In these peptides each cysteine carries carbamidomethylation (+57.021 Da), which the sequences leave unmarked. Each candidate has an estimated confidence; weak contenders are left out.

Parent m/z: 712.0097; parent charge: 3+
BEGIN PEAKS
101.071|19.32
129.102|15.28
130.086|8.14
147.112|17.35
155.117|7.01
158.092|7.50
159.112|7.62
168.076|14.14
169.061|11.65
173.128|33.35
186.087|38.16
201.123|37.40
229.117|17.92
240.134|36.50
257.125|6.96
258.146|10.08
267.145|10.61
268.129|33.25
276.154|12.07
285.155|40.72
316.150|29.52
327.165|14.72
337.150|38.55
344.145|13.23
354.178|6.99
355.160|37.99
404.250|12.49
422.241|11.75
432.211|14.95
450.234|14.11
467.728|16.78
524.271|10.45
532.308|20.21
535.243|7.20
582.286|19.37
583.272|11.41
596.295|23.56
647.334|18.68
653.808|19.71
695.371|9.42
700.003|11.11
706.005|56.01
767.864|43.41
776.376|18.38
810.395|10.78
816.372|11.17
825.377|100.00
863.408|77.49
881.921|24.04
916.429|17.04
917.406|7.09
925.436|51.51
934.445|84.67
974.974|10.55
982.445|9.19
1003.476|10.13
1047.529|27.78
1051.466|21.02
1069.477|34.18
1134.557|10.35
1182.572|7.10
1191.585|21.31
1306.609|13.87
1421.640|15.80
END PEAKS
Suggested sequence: QGVSLDLDDGSLASEDQKEK (99%)
Calculated monoisotopic mass: 2133.0073 Da
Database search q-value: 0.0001
Measured neutral mass: 2133.007 Da
Residues the ladder does not order: none
Assigned peaks:
101.07	a1
129.10	y1-18
130.09	y1-17
147.11	y1
158.09	a2
168.08	b2-18
169.06	b2-17
173.13	int. SL-28
186.09	b2
201.12	int. SL
229.12	int. LD
258.15	y2-18
267.15	b3-18
268.13	b3-17
276.15	y2
285.16	b3
316.15	int. SLD
344.15	int. DLD
354.18	b4-18
355.16	b4-17
404.25	y3
432.21	y7^2
467.73	y8^2
524.27	y9^2
532.31	y4
582.29	b6-18
583.27	b6-17
596.30	y11^2
647.33	y5
653.81	y12^2
695.37	b7-18
706.01	p-18^3
767.86	y14^2
776.38	y6
810.40	b8-18
816.37	y15-18^2
825.38	y15^2
863.41	y7
881.92	y16^2
916.43	y8-18
925.44	y17^2
934.45	y8
974.97	y18^2
982.45	b10-18
1003.48	y19^2
1047.53	y9
1069.48	b11-18
1134.56	y10
1182.57	b12-18
1191.59	y11
1306.61	y12
1421.64	y13

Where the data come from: The sample originates from Marchantia polymorpha. Recorded for this sample: run type: fraction series; material: thallus with rhizoids; pooled conditions: Tak-1, Tak-2, Mpfer-1, Mpmri-1; extract: strong cation exchange fractionation; fraction: SCX fraction 5. Proteolytic enzyme: trypsin. Data were collected with HCD fragmentation on Q Exactive Plus.